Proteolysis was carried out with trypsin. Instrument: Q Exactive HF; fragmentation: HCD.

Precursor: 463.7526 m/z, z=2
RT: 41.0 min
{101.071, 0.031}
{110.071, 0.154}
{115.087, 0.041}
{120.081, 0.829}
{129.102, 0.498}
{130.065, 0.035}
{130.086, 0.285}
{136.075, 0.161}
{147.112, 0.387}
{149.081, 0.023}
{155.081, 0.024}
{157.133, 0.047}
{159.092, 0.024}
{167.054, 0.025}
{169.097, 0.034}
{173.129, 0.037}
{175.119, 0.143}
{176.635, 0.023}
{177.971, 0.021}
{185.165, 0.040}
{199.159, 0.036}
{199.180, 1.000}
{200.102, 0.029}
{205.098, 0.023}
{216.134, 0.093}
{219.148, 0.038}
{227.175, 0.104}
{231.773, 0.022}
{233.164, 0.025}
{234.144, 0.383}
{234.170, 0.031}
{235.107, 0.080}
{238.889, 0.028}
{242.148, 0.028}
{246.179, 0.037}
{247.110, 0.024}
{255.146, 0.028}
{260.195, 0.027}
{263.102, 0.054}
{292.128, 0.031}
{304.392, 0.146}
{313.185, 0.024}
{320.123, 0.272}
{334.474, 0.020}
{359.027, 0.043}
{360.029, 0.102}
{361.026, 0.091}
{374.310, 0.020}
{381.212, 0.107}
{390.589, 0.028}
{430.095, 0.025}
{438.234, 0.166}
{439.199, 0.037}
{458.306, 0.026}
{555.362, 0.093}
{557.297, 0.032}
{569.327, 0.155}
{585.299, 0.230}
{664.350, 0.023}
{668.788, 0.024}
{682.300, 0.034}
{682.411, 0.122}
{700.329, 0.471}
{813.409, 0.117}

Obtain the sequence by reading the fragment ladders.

Precursor: m/z 463.7526; charge: 2+; neutral mass: 925.491 Da.

y ladder from the C-terminus, baseline water + proton = 19.018:
y1 147.112: +128.094 = K
y2 234.144: +87.032 = S
y3 381.212: +147.068 = F
y4 438.234: +57.022 = G
y5 585.299: +147.065 = F
y6 700.329: +115.030 = D
y7 813.409: +113.080 = L/I
Mass difference, last y ion to MH+: 113.09 = L/I

Peptide: LIDFGFSK | calculated mass: 925.491 Da. These steps cannot tell L from I.

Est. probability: 99%
Assigned peaks:
m/z 147.112: y(1)
m/z 234.144: y(2)
m/z 381.212: y(3)
m/z 438.234: y(4)
m/z 585.299: y(5)
m/z 700.329: y(6)
m/z 813.409: y(7)
m/z 227.175: b(2)
m/z 129.102: y(1)-H2O
m/z 130.086: y(1)-NH3
m/z 216.134: y(2)-H2O
m/z 199.180: a(2)
m/z 205.098: internal-FG
m/z 235.107: internal-FS
m/z 263.102: internal-DF
m/z 292.128: internal-GFS
m/z 320.123: internal-DFG
m/z 439.199: internal-FGFS
m/z 120.081: immonium F